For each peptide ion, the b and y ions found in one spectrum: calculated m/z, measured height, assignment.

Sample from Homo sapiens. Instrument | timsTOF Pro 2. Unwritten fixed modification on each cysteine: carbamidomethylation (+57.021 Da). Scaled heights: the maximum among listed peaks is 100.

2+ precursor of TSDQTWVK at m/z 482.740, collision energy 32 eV
246.181 64 y2
304.114 50 b3
432.173 51 b4
432.261 7 y3
533.308 100 y4
661.367 44 y5
776.394 44 y6
863.426 49 y7

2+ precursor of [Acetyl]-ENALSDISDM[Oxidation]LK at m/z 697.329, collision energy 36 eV
407.232 62 y3
522.259 53 y4
609.291 85 y5
785.368 72 b7
837.402 100 y7
872.400 98 b8
924.434 72 y8

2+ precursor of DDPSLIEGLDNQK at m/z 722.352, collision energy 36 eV
415.146 36 b4
528.230 35 b5
674.347 16 y6
803.389 100 y7
916.473 45 y8
1029.557 45 y9
1116.589 42 y10
1169.532 8 b11
1328.669 48 y12

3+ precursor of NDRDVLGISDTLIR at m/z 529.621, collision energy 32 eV
401.287 62 y3
501.205 86 b4
502.335 92 y4
600.274 59 b5
617.362 92 y5
704.394 81 y6
713.358 89 b6
770.379 100 b7
874.499 98 y8
1085.522 30 b10

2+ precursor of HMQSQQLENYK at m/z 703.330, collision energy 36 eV
310.176 100 y2
397.165 17 b3
424.219 30 y3
553.262 44 y4
612.256 69 b5
666.346 45 y5
740.314 60 b6
794.404 25 y6
853.398 47 b7
982.441 52 b8
1137.553 42 y9
1259.547 16 b10
1268.594 7 y10

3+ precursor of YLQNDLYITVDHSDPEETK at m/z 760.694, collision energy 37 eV
603.298 58 y5
634.283 100 b5
767.357 58 y13²⁺
823.899 57 y14²⁺
942.416 33 y8
952.439 57 b16²⁺
1002.463 60 y17²⁺
1057.443 55 y9
1257.559 46 y11

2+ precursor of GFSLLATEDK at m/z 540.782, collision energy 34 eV
205.097 28 b2
262.140 61 y2
292.129 36 b3
391.182 26 y3
405.213 11 b4
492.230 59 y4
563.267 80 y5
676.351 100 y6
690.382 11 b7
789.435 37 y7
876.467 8 y8

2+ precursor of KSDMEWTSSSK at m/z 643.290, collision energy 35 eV
234.145 100 y2
321.177 38 y3
408.209 83 y4
509.257 96 y5
695.336 63 y6
777.324 53 b6
824.378 41 y7
878.371 43 b7
955.419 35 y8
1070.446 51 y9
1139.467 45 b10
1157.478 63 y10

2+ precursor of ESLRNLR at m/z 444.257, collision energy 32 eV
217.082 78 b2
288.203 100 y2
330.166 46 b3
402.246 30 y3
486.267 8 b4
558.347 29 y4
671.431 61 y5
713.394 41 b6
758.463 67 y6

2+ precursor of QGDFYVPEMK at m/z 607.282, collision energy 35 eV
278.153 18 y2
301.114 17 b3
407.196 11 y3
448.183 23 b4
504.249 100 y4
603.317 31 y5
611.246 7 b5
710.314 9 b6
766.380 30 y6
913.449 19 y7
1028.476 16 y8
1085.497 15 y9

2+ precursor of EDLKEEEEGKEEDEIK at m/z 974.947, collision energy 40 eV
389.239 100 y3
633.309 52 y5
744.341 27 b6
762.352 59 y6
947.468 49 y8
1076.511 13 y9
1334.596 22 y11

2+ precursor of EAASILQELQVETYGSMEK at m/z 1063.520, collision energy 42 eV
472.240 67 b5
551.249 64 y5
585.324 33 b6
713.383 66 b7
714.313 57 y6
815.360 49 y7
842.425 22 b8
944.403 99 y8
955.509 10 b9
1043.471 57 y9
1171.530 44 y10
1182.636 100 b11
1284.614 60 y11
1541.715 53 y13

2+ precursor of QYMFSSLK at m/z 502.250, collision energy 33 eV
260.197 77 y2
292.129 21 b2
347.229 39 y3
423.170 22 b3
434.261 92 y4
581.329 100 y5
712.370 37 y6
857.386 12 b7
875.433 25 y7

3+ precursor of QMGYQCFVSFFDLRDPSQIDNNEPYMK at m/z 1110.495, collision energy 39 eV
260.106 86 b2
480.191 100 b4
538.269 83 y4
718.330 89 y12²⁺
895.398 77 y7
910.436 40 y15²⁺
1010.425 50 y8
1041.484 75 y17²⁺
1158.534 84 y19²⁺
1208.068 56 y20²⁺
1281.602 41 y21²⁺
1425.647 68 y23²⁺
1510.613 30 b12
1535.689 88 y25²⁺